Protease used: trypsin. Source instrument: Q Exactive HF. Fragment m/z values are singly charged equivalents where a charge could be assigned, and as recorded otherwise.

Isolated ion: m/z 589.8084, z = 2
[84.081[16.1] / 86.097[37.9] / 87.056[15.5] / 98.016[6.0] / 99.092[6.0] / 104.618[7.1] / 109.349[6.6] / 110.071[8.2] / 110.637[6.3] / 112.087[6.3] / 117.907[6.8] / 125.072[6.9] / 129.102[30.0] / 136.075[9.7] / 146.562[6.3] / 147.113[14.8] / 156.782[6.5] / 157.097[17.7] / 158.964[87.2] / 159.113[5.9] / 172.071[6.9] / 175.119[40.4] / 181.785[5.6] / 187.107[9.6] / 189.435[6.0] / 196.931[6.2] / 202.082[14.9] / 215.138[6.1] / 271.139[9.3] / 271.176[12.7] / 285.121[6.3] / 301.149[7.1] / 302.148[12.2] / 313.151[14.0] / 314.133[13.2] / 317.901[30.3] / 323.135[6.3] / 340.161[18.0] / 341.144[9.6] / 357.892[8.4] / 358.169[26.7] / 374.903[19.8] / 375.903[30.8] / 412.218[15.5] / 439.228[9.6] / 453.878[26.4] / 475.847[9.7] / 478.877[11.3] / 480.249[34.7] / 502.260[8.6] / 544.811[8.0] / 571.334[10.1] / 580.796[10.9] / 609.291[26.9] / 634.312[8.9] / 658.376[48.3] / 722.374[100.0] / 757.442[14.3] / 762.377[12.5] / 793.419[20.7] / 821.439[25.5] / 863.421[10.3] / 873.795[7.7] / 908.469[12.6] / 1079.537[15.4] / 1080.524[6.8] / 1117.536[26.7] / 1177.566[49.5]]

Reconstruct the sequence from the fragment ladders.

In neutral form, the 2+ precursor at m/z 589.8084 has a mass of 1177.602 Da.

Beginning at water plus a proton (19.018), read the y ions from the C-terminus:
y1 147.113: +128.095 = K
y(n) 480.249: +333.136 = maybe F + W; order not shown
y(n) 609.291: +129.042 = E
y(n) 722.374: +113.083 = L/I
y(n) 821.439: +99.065 = V
y(n) 908.469: +87.030 = S
y(n) 1079.537: +171.068 = maybe G + N; order not shown
Between the last y ion and the whole peptide (MH+): 99.07 = V

b-ion series, N-terminus onward, starting at 1.007 (a proton):
b(n) 157.097: +156.090 = maybe R, or G + V; order not shown
b(n) 271.139: +114.042 = N
b(n) 358.169: +87.030 = S

b 157.097 plus y 1079.537 differs from the neutral mass plus two protons by 57.02 = G

From these steps alone: VGNSVLE<gap 333.136>K. Mass does not tell L from I, so L stands for either.

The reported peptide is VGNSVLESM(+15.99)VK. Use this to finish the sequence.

SM(+15.99)V weighs 333.136, for the gap of 333.136.
Total: 1177.601 Da calculated, 1177.602 Da from the precursor.

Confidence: 0.99
Peaks accounted for:
- immonium K-NH3, 84.081
- immonium L/I, 86.097
- immonium N, 87.056
- a2, 129.102
- y1, 147.113
- b2, 157.097
- b3, 271.139
- int NSV, 301.149
- b4-H2O, 340.161
- b4-NH3, 341.144
- b4, 358.169
- b5-H2O, 439.228
- y4, 480.249
- precursor-H2O²⁺, 580.796
- y5, 609.291
- y6-CH4SO, 658.376
- y6, 722.374
- y7-CH4SO, 757.442
- y7, 821.439
- y8, 908.469
- y10, 1079.537